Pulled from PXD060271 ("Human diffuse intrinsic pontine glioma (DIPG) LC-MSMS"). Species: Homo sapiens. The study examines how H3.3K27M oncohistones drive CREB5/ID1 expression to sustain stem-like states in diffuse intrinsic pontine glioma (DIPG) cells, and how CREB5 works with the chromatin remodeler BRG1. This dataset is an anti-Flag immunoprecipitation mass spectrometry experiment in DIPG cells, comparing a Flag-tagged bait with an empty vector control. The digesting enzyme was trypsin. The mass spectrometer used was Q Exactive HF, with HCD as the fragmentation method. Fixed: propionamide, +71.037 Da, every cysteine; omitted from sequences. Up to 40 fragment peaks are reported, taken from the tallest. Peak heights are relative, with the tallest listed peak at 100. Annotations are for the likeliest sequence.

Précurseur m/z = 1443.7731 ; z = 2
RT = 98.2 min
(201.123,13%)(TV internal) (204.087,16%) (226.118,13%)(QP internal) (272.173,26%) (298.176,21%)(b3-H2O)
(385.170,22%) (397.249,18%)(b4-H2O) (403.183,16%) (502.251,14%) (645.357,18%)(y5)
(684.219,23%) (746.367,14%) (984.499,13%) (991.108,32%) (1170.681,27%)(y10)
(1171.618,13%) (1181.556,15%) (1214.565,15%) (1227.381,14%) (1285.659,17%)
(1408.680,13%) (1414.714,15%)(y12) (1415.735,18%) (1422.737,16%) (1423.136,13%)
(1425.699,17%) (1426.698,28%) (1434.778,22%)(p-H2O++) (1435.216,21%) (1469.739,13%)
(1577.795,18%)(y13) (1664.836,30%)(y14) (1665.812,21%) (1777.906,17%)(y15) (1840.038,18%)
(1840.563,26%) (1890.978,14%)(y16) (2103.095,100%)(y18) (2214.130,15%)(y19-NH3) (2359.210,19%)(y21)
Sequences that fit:
* TLTVLGAQPDLLSYEDLELAVGHLYR, high
Mods: none
Intensity explained: 44%
Bond coverage: 9 of 25
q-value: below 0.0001
Observed mass: 2885.532 Da
Residues the ladder does not order: T1-L5, G6-Q8, P9-D10, E15-D16, L17-V21, G22-R26